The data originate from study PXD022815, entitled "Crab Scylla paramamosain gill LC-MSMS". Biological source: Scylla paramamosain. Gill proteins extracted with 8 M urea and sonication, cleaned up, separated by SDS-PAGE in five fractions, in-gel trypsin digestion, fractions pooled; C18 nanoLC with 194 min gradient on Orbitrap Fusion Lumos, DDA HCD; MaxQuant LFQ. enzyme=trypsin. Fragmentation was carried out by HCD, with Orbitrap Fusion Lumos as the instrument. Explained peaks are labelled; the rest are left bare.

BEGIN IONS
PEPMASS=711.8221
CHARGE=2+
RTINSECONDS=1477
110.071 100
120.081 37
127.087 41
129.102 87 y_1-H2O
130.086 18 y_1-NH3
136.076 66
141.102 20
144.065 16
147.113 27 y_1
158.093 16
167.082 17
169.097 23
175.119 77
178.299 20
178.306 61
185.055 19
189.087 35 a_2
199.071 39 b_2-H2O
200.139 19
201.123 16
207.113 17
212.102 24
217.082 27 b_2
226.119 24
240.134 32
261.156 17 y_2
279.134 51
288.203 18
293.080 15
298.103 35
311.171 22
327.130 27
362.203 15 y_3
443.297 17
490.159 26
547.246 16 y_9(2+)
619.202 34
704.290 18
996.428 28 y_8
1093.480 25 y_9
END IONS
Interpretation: DTLPNDM[Dioxidation]ELTNK, 0.85
Monoisotopic mass: 1421.6344 Da | Precursor mass error: -3.4 ppm | Matched intensity: 27% | Backbone bonds with an ion: 6 of 11 | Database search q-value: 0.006 | Taxon: Scylla paramamosain | Precursor neutral mass: 1421.630 Da